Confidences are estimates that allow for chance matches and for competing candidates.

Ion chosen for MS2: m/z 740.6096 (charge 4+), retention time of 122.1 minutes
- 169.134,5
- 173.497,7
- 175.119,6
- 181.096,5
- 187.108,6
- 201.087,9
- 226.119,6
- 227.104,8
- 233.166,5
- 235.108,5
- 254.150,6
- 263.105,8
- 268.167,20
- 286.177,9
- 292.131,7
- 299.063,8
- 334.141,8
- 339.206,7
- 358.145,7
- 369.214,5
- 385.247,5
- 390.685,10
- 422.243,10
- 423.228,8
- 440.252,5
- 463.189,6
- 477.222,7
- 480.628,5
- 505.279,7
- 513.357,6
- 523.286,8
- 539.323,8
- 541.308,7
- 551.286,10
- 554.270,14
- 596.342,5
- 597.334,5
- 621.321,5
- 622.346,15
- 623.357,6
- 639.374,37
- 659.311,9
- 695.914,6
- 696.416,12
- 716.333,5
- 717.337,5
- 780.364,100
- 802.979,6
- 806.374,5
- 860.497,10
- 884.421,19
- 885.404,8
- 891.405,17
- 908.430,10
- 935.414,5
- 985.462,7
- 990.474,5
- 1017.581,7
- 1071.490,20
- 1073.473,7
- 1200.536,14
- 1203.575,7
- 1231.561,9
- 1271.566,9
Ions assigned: 780.364 (y6), 268.167 (b3-H2O), 1071.490 (y8), 891.405 (y7-NH3), 1200.536 (y9), 554.270 (y4), 551.286 (int(PAGPVE)), 422.243 (int(PAGPV)), 908.430 (y7), 390.685 (y6 2+), 659.311 (int(PVEAFD)), 1271.566 (y10), 286.177 (b3), 539.323 (b6-H2O), 334.141 (int(AFD)), 423.228 (y3), 358.145 (int(PEM)), 226.119 (int(PAG)), 187.108 (b2), 463.189 (int(EAFD)), 254.150 (int(GPV)), 385.247 (b4)
Possible sequences:
- VSVVATTPAGPVEAFDFAEYQPEMFEK [90%]
Modified residues: none
Molecular formula: C136H199N29O43S
Precursor mass error: +3.2 ppm
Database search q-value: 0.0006
Order not fixed by the main ion series: V1-S2, A5-F17, P22-E23, F25-K27

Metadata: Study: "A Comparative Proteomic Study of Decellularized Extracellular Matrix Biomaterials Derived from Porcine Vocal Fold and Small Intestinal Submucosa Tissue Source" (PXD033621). Sample species: Sus scrofa. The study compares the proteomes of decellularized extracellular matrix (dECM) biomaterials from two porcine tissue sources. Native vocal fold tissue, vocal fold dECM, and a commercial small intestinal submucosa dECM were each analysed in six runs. Sample conditions: material: vocal fold; treatment: decellularized. The proteins underwent trypsin digestion. Mass spectrometer used: Orbitrap Fusion.